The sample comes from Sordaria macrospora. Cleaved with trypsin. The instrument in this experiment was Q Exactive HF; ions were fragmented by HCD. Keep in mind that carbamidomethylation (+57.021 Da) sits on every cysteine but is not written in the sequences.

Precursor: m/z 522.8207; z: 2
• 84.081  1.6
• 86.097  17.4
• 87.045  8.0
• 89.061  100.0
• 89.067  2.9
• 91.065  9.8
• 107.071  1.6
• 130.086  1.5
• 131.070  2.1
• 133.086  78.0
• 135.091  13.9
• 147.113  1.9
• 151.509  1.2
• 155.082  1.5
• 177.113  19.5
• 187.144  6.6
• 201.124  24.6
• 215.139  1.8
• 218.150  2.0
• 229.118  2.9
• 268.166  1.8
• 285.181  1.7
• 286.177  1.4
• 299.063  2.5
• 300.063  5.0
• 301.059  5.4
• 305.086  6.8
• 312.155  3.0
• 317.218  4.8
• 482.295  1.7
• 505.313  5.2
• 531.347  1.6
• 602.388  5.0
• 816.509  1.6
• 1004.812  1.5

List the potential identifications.
DLTIATIVAK
How sure: almost certain, 99%
Competing matches: nothing close

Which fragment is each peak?
* 201.124 = a2
* 86.097 = immonium L/I
* 602.388 = y6
* 317.218 = y3
* 312.155 = b3-H2O
* 229.118 = b2
* 218.150 = y2
* 147.113 = y1
* 531.347 = y5
* 816.509 = y8
* 84.081 = immonium K-NH3
* 130.086 = y1-NH3

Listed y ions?
y1, y2, y3, y5, y6 and y8.